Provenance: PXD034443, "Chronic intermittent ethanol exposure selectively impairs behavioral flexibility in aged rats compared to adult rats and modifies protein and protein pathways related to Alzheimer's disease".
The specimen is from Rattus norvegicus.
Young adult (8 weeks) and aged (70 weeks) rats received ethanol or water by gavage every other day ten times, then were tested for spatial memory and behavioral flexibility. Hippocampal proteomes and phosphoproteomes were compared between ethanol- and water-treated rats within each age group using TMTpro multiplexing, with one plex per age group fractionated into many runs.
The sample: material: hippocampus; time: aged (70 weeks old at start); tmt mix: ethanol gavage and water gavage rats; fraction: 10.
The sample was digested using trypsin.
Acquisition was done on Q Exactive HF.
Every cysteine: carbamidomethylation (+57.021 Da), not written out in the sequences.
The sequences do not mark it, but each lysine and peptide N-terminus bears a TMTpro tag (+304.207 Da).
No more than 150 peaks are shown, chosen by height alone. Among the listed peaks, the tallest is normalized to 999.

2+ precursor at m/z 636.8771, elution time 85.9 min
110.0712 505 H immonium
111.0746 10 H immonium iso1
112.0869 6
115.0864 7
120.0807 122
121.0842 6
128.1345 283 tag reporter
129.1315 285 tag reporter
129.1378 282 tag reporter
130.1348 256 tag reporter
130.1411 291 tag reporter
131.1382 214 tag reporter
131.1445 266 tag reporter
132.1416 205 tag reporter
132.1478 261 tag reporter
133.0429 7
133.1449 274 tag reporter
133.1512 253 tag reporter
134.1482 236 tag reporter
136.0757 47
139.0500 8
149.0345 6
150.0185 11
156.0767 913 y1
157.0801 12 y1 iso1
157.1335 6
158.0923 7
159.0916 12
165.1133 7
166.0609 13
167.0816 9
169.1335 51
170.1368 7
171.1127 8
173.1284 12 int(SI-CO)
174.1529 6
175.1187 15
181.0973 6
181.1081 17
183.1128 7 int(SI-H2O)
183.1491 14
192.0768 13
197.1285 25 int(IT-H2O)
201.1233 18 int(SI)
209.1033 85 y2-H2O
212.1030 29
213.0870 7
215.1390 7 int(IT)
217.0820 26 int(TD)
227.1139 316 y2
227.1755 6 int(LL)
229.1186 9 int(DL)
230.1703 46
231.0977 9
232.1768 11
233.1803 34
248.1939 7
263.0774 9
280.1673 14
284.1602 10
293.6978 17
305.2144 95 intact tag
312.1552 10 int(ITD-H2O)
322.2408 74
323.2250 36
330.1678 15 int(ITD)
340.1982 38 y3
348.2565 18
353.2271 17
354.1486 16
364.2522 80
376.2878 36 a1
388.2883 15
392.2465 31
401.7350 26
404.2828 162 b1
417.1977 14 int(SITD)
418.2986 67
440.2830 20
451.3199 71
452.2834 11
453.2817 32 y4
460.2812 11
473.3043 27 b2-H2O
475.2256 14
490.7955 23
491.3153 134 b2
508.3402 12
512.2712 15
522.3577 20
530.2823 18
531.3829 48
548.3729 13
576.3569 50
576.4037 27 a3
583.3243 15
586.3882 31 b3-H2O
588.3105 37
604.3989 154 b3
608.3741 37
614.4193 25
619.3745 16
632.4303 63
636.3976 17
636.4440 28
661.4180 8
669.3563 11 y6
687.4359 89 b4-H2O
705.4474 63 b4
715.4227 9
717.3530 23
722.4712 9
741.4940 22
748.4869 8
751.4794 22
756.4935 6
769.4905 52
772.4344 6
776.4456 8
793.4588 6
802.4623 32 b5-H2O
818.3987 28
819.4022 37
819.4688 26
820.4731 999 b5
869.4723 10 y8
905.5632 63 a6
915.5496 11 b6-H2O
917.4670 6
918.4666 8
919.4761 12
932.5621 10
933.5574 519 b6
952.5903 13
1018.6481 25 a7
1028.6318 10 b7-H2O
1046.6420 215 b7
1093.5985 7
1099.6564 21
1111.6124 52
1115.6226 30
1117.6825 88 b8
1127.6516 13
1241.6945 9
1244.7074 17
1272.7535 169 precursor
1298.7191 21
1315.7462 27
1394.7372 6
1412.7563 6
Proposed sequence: VSITDLLAH
Reliability: almost certain, 99%
Formula: C51[13C]7H98N12[15N]2O17
Calculated monoisotopic mass: 1271.7410 Da
Precursor error: -1.1 ppm
Explained intensity: 80%
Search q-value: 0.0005
From protein: receptor protein-tyrosine kinase (Epha4, D3ZZK3)
Termini: one end was not made by the enzyme
Residues the ladder does not order: none